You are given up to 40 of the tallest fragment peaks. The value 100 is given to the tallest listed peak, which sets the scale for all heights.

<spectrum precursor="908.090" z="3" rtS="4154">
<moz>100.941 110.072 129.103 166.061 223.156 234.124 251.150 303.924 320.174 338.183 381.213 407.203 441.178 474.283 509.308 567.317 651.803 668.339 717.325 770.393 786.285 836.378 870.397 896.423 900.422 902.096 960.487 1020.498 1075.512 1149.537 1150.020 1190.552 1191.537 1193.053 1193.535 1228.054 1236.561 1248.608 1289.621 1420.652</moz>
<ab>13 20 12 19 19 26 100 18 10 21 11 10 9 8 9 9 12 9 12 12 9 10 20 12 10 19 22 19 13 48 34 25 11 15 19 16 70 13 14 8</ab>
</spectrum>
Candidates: {"LHSSPQMAAQHNMVDDGSGGVEIWR": "90%"}
Intensity explained: 66% | Cleavages seen: 12 of 24 | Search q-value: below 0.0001 | Protein: Scinderin (Scin, Q60604) | Protein positions: 378-402 | Species: Mus musculus | Observed mass: 2721.248 Da | Order taken from the database: P5-A9, H11-N12, G17-E22, I23-R25
Assignments: y3 474.283; y9 960.487; y10 1075.512; y11 1190.552; y12 1289.621; y13 1420.652; y15++ 836.378; y16++ 900.422; y21++ 1149.537; y22++ 1193.053; y23++ 1236.561; y24+++ 870.397; b2 251.150; b3 338.183; b12++ 651.803; b13++ 717.325; y23-NH3++ 1228.054; b3-H2O 320.174; b4-H2O 407.203; a2 223.156; prec-H2O+++ 902.096; imm. H 110.072
Another precursor seems to contribute: NYYKVEPLNFEGSEK (2+, m/z 908.94): b3 441.178; b5 668.339; y9 1020.498; y11 1248.608

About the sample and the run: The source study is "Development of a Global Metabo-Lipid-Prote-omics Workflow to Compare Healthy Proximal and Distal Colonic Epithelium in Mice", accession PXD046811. Species: Mus musculus. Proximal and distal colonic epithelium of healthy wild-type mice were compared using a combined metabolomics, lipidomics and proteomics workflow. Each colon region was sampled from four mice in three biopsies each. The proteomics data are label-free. The sample: genotype: wild type; health: healthy. Digest: trypsin. Fragmentation by HCD; spectra measured on Q Exactive HF-X.